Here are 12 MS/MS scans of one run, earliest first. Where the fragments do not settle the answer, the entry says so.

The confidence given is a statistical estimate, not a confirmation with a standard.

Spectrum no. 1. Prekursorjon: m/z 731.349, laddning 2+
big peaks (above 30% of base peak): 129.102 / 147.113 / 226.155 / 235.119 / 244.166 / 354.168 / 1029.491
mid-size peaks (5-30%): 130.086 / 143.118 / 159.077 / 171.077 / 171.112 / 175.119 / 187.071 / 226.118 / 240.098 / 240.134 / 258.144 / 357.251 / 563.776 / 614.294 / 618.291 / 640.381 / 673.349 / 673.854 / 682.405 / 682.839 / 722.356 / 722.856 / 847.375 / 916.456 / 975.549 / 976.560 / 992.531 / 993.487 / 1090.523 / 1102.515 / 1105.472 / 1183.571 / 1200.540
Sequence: HPHPGSS[Phospho]PEVLPK [75%]; alternatively HPHPGS[Phospho]SPEVLPK [25%]
Ions assigned (best match): 129.102 (y1-H2O), 130.086 (y1-NH3), 147.113 (y1), 226.155 (y2-H2O), 235.119 (b2), 244.166 (y2), 354.168 (b3-H2O), 357.251 (y3), 614.294 (y11 2+), 682.405 (y6), 992.531 (y10-H3PO4), 1090.523 (y10)

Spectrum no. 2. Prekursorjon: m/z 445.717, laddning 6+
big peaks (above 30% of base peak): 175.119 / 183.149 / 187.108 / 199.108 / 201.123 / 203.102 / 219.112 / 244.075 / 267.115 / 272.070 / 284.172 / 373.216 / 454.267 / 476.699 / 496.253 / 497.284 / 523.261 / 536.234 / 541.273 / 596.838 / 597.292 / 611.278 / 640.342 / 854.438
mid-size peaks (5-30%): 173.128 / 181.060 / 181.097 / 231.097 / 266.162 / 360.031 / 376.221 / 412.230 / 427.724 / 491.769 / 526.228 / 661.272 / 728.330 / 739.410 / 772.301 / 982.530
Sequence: EC[Carbamidomethyl]TEGEHAEHPTVPLKDVVEQHK [90%]
Explained intensity: 54%; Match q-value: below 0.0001
Ions assigned: 173.128 (internal TV-CO), 181.097 (y4 3+), 199.108 (internal PT), 201.123 (internal TV), 203.102 (internal TE-CO), 231.097 (internal TE), 266.162 (y2-H2O), 272.070 (b2-H2O), 284.172 (y2), 412.230 (y3), 427.724 (y7 2+), 454.267 (internal PLKD), 491.769 (y8 2+), 497.284 (y13 3+), 523.261 (y4-H2O), 541.273 (y4), 596.838 (y10 2+), 640.342 (y5), 739.410 (y6), 854.438 (y7), 982.530 (y8)

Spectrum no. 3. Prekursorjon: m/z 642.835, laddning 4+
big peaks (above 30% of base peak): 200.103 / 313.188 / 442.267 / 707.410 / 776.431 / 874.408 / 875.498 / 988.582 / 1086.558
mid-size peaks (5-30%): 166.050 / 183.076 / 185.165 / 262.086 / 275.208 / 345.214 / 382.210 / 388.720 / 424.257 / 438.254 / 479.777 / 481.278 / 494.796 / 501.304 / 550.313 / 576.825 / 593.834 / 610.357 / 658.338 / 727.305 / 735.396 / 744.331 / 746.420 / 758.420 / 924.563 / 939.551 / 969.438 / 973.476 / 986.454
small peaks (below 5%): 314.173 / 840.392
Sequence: QDNRETIELTEDGKPLEVPEKK [90%]
Explained intensity: 8%; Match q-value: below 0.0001
Ions assigned: 275.208 (y2), 501.304 (y4), 727.305 (b6-NH3), 735.396 (y13 2+), 744.331 (b6), 840.392 (b7-NH3), 939.551 (y8), 986.454 (b8)

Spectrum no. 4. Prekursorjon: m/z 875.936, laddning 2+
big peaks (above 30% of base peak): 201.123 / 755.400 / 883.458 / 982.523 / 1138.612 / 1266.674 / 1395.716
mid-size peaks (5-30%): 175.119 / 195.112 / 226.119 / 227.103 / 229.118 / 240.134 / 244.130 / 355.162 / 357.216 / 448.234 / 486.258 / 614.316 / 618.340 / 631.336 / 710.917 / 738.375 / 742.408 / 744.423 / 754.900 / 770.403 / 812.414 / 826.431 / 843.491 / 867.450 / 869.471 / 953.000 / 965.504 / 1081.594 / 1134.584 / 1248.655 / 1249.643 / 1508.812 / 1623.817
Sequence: T[Phospho]PEEKDKVLVLEDR [90%]
Explained intensity: 8%; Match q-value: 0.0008
Ions assigned: 175.119 (y1), 614.316 (y5-NH3), 631.336 (y5), 744.423 (y6), 843.491 (y7)
Likely co-fragmented peptide: KDLEQGVVGAHGLLC[Carbamidomethyl]R, 2+, precursor 876.46. Ions: 244.130 (b2), 357.216 (b3), 448.234 (y3), 486.258 (b4), 618.340 (y5), 755.400 (y6), 770.403 (b7), 826.431 (y7), 869.471 (b8), 883.458 (y8), 982.523 (y9), 1081.594 (y10), 1134.584 (b11), 1138.612 (y11), 1266.674 (y12), 1395.716 (y13), 1623.817 (y15)

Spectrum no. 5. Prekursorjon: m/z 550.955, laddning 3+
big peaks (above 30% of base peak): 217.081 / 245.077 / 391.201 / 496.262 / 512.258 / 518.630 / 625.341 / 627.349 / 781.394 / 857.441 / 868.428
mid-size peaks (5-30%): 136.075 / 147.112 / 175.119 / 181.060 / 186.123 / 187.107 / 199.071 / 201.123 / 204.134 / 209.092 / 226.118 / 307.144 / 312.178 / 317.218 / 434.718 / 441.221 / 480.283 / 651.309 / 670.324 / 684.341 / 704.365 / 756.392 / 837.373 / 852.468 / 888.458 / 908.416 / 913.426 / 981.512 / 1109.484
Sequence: DKPTEVENLLAEHR [99%]
Explained intensity: 25%; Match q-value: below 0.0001
Ions assigned: 175.119 (y1), 226.118 (b2-H2O), 312.178 (y2), 441.221 (y3), 512.258 (y4), 625.341 (y5), 704.365 (y12 2+), 852.468 (y7), 913.426 (b8), 981.512 (y8)
Likely co-fragmented peptide: DETEFYLGK, 2+, precursor 551.26. Ions: 147.112 (y1), 204.134 (y2), 245.077 (b2), 317.218 (y3), 480.283 (y4), 627.349 (y5), 756.392 (y6), 857.441 (y7)

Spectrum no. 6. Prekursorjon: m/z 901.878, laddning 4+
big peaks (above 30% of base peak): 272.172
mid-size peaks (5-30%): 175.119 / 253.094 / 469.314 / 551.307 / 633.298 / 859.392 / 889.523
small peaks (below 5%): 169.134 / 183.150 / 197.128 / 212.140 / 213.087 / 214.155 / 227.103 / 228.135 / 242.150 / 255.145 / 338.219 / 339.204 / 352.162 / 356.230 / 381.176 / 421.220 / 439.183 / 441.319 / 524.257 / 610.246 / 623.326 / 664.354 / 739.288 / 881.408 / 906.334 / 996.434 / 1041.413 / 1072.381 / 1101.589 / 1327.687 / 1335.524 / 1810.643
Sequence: KVQIPVSHPDPEPVS[Phospho]DNEDDS[Phospho]YDEEVHDPR [55%]; alternatively KVQIPVSHPDPEPVS[Phospho]DNEDDSY[Phospho]DEEVHDPR [20%]; alternatively KVQIPVSHPDPEPVSDNEDDS[Phospho]Y[Phospho]DEEVHDPR [15%]
Ions assigned (best match): 169.134 (internal PV-CO), 175.119 (y1), 197.128 (internal PV), 213.087 (internal PD), 214.155 (internal QI-CO), 227.103 (internal PE), 228.135 (internal VQ), 242.150 (internal QI), 253.094 (internal HD), 255.145 (y2-NH3), 272.172 (y2), 338.219 (b3-H2O), 339.204 (b3-NH3), 352.162 (internal VHD), 356.230 (b3), 421.220 (internal PVSH), 439.183 (internal PDPE), 441.319 (a4), 469.314 (b4), 524.257 (y4), 551.307 (b10 2+), 623.326 (y5), 633.298 (internal PVSHPD), 664.354 (b12 2+), 881.408 (y7), 889.523 (b8), 996.434 (y8), 1327.687 (b12)

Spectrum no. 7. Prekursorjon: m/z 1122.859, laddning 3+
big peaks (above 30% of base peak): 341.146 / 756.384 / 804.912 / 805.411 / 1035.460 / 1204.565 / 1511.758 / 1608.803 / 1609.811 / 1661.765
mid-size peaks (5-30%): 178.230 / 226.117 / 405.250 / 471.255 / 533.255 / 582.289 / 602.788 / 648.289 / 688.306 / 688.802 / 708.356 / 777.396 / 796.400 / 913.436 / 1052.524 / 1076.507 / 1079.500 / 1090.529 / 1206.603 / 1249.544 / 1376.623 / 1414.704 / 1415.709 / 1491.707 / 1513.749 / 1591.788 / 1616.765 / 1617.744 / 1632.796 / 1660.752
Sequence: TS[Phospho]PGEERGPWPQDLQPPPLPGHHKDEQEK [65%]; alternatively T[Phospho]SPGEERGPWPQDLQPPPLPGHHKDEQEK [20%]
Ions assigned (best match): 226.117 (internal PQ), 341.146 (internal PQD), 405.250 (internal PPPL), 533.255 (y4), 582.289 (internal PQDLQ), 602.788 (y10 2+), 648.289 (y5), 756.384 (y13 2+), 796.400 (y14-NH3 2+), 804.912 (y14 2+), 805.411 (y14 2+ isotope), 913.436 (y7), 1079.500 (b10-H3PO4), 1204.565 (y10), 1414.704 (y12), 1415.709 (y12 isotope), 1511.758 (y13), 1591.788 (y14-NH3), 1608.803 (y14), 1609.811 (y14 isotope), 1660.752 (b15-H3PO4), 1661.765 (b15-H3PO4 isotope)

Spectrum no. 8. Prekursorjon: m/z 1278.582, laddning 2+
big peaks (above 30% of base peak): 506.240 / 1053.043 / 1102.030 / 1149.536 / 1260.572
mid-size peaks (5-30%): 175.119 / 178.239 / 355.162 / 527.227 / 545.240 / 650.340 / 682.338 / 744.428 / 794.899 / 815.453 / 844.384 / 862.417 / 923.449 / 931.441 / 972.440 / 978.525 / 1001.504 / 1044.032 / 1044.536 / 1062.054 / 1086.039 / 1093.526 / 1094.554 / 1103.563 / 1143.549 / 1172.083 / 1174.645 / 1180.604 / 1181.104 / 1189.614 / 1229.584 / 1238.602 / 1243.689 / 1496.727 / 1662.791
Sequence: ATT[Phospho]PPNQGRPDS[Phospho]PVYANLQELK [85%]
Explained intensity: 35%
Ions assigned: 650.340 (internal PPNQGR), 744.428 (y6), 815.453 (y7), 978.525 (y8), 1053.043 (y19-H3PO4 2+), 1093.526 (y19-NH3 2+), 1102.030 (y19 2+), 1143.549 (y20-H3PO4 2+), 1174.645 (y10), 1229.584 (parent-H3PO4 2+)

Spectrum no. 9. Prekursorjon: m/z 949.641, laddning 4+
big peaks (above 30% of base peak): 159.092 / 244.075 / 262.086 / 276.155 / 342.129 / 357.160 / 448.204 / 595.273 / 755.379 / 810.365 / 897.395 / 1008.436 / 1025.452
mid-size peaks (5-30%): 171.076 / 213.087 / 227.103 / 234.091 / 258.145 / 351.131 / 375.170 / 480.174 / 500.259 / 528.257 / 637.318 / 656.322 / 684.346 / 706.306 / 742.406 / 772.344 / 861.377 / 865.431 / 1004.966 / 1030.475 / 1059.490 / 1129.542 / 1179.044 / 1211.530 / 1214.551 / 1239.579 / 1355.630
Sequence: C[Carbamidomethyl]TIAGVAYGHVPEPEDYGC[Carbamidomethyl]S[Phospho]PDEWQSSQFGDEK [85%]
Explained intensity: 71%
Ions assigned: 159.092 (immonium W), 213.087 (internal PD), 227.103 (internal PE), 234.091 (a2), 244.075 (b2-H2O), 258.145 (y2-H2O), 262.086 (b2), 276.155 (y2), 342.129 (internal PED), 357.160 (b3-H2O), 375.170 (b3), 448.204 (y4), 595.273 (y5), 706.306 (y6-NH3), 810.365 (y7), 897.395 (y8), 1008.436 (y9-NH3), 1025.452 (y9), 1030.475 (b10), 1129.542 (b11), 1211.530 (y10), 1355.630 (b13)

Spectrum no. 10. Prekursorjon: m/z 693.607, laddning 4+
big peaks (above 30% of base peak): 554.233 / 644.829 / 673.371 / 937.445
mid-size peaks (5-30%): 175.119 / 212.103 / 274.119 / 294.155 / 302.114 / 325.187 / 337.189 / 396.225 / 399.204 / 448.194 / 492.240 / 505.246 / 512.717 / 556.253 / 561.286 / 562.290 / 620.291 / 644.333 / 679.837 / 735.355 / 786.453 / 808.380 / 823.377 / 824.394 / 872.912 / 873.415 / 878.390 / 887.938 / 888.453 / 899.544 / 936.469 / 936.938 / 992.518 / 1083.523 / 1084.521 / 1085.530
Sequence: VGHFDPVTRS[Phospho]PLTQEQLIPNLAMK [70%]; alternatively VGHFDPVTRSPLT[Phospho]QEQLIPNLAMK [10%]; alternatively VGHFDPVT[Phospho]RSPLTQEQLIPNLAMK [10%]
Ions assigned (best match): 294.155 (b3), 325.187 (internal IPN), 337.189 (y6 2+), 396.225 (internal PNLA), 556.253 (b5), 673.371 (y6), 735.355 (b13-H2O 2+), 786.453 (y7), 808.380 (b14 2+), 872.912 (b15 2+), 873.415 (y15-NH3 2+), 887.938 (b16-H3PO4 2+), 899.544 (y8), 936.938 (b16 2+), 937.445 (b16 2+ isotope)

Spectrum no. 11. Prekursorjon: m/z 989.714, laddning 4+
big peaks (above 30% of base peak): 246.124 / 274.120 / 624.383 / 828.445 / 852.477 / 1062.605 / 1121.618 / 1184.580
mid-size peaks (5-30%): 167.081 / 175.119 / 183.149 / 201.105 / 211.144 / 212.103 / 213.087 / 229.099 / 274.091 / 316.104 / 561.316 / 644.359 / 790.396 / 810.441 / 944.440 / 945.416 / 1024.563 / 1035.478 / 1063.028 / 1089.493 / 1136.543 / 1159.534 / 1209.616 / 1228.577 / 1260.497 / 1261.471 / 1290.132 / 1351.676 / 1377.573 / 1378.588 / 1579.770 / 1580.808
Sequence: SWASLFHDSKPSASSPMAYVETKC[Carbamidomethyl]S[Phospho]PPVPSPLASEK [20%]; alternatively SWASLFHDSKPSASS[Phospho]PMAYVETKC[Carbamidomethyl]SPPVPSPLASEK [15%]; alternatively SWASLFHDSKPSASSPMAY[Phospho]VETKC[Carbamidomethyl]SPPVPSPLASEK [5%]; alternatively SWASLFHDSKPSAS[Phospho]SPMAYVETKC[Carbamidomethyl]SPPVPSPLASEK [5%]
Ions assigned (best match): 246.124 (a2), 274.120 (b2), 561.316 (y11 2+), 644.359 (y6), 790.396 (y15-H3PO4 2+), 810.441 (y8-H2O), 828.445 (y8), 944.440 (b8), 1024.563 (y10), 1121.618 (y11), 1159.534 (b10)

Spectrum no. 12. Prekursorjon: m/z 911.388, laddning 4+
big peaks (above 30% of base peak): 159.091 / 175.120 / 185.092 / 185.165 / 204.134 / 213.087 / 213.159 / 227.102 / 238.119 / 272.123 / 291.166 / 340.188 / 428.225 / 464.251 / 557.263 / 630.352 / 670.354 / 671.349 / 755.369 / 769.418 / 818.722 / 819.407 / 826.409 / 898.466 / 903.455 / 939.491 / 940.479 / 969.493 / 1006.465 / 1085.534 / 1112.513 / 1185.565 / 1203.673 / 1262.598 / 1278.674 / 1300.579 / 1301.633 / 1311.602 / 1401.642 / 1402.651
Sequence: TT[Phospho]STSNPSS[Phospho]PAPDWYKDFVTDTDAEVLEHSGK [20%]; alternatively TTSTSNPS[Phospho]S[Phospho]PAPDWYKDFVTDTDAEVLEHSGK [10%]; alternatively T[Phospho]TSTSNPSS[Phospho]PAPDWYKDFVTDTDAEVLEHSGK [10%]; alternatively TT[Phospho]STS[Phospho]NPSSPAPDWYKDFVTDTDAEVLEHSGK [5%]
Ions assigned (best match): 159.091 (immonium W), 185.092 (b2-H3PO4), 204.134 (y2), 272.123 (b3-H3PO4), 291.166 (y3), 428.225 (y4), 557.263 (y5), 670.354 (y6), 769.418 (y7), 898.466 (y8), 969.493 (y9), 1185.565 (y11), 1300.579 (y12), 1301.633 (y23-H2O 2+), 1401.642 (y13), 1402.651 (y13 isotope)

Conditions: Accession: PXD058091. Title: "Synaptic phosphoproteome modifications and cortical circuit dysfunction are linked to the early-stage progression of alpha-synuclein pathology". Species of origin: Mus musculus. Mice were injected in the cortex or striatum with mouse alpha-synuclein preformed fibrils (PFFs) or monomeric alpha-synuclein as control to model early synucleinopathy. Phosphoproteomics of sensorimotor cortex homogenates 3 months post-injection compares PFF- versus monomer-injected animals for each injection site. Recorded for this sample: strain: C57; material: sensorimotor cortex homogenate; treatment: alpha-synuclein preformed fibrils; time: 3 months post-injection; extract: phosphopeptide enrichment (PolyMAC). Protease: trypsin. Instrument: Orbitrap Fusion Lumos, HCD.